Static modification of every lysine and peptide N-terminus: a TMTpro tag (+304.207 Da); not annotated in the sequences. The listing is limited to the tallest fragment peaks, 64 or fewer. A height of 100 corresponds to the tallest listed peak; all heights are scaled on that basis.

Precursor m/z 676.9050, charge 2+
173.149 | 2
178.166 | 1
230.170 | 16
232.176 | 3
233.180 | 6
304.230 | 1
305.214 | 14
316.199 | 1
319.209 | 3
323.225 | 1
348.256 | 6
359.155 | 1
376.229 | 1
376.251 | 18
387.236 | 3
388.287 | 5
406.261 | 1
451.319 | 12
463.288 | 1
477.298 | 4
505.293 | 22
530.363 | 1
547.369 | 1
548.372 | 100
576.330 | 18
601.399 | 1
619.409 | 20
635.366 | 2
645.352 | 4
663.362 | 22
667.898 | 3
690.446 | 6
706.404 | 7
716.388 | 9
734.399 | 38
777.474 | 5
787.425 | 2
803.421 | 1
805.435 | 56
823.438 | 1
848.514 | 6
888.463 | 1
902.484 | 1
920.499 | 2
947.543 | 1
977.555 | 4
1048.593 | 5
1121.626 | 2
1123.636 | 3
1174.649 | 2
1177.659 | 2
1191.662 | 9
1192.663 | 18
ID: AEAASAPK
Probability correct: 75%
Annotated peaks: 305.214 (intact tag), 348.256 (a1), 359.155 (EAAS internal), 376.251 (b1), 451.319 (y1), 477.298 (a2), 505.293 (b2), 530.363 (y2-H2O), 548.372 (y2), 576.330 (b3), 601.399 (y3-H2O), 619.409 (y3), 667.898 (prec-H2O^2), 706.404 (a5), 716.388 (b5-H2O), 734.399 (b5), 777.474 (y5), 787.425 (b6-H2O), 805.435 (b6), 848.514 (y6), 902.484 (b7), 977.555 (y7)

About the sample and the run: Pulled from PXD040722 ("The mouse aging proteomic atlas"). This one is from Mus musculus. The protease here was trypsin. Run on Orbitrap Fusion Lumos.